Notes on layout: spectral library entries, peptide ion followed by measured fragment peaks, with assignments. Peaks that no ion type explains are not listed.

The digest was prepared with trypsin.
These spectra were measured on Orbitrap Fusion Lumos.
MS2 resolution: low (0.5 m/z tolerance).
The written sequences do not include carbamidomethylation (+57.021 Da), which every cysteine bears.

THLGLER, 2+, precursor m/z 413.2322
110.45	12	H immonium
175.45	19	y1
211.35	10	a2
221.35	6	b2-18
239.33	58	b2
287.32	5	y2-17
334.34	3	b3-18
352.36	10	b3
362.89	35	y6(2+)
404.47	2	parent-18(2+)
417.40	3	y3
457.38	4	y4-17
474.34	55	y4
475.30	2	y4+i
570.39	5	y5-17
587.44	100	y5
588.41	5	y5+i
724.49	2	y6
P(correct): 99%

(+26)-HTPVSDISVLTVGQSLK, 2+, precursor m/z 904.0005
110.19	15	H immonium
129.20	27	y1-18
136.14	42	a1
147.22	21	y1
164.17	18	b1
237.25	16	a2
242.17	19	y2-18
247.22	18	b2-18
265.11	100	b2
347.22	13	y3
532.33	23	y5
732.31	20	y7
845.62	17	y8
894.81	44	parent-18(2+)
944.49	14	y9 or b9-18
1031.47	19	y10
1542.79	15	y15
P(correct): 85%